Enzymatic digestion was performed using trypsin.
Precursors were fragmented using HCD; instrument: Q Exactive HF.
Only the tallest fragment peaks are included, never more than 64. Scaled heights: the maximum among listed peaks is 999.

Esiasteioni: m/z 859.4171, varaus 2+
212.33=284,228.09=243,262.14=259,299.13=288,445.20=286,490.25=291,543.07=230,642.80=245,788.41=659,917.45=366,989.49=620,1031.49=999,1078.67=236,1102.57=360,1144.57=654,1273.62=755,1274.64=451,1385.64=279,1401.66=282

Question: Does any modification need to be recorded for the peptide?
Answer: No, none to report.

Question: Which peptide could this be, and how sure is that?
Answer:
* GTSAQELNEGLQDLDK - 0.99

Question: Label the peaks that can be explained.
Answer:
228.09,b3-18
262.14,y2
299.13,b4-18
445.20,b5
490.25,y4
788.41,y7
917.45,y8
1031.49,y9
1144.57,y10
1273.62,y11
1401.66,y12

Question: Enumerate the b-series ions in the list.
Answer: b5.